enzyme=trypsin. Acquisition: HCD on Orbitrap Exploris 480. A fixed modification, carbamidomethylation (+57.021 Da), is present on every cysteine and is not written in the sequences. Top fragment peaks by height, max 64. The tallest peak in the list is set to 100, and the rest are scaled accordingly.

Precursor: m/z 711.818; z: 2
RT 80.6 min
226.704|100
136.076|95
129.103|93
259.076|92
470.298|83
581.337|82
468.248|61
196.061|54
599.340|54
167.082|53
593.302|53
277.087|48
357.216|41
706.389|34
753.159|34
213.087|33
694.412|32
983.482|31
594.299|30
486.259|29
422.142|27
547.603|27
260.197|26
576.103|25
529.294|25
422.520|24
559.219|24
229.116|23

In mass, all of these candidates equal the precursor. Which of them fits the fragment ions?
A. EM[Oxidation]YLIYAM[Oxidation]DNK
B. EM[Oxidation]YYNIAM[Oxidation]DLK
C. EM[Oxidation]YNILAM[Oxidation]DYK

Choice B (EM[Oxidation]YYNIAM[Oxidation]DLK). Ion matches (b and y): 2 for A, 5 for B and 2 for C.

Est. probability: 99%
Ions assigned:
129.103: y1-H2O
136.076: immonium Y
213.087: b2-CH4SO
259.076: b2-H2O
260.197: y2
277.087: b2
357.216: y3-H2O
422.142: b3-H2O
593.302: y5
706.389: y6
983.482: y8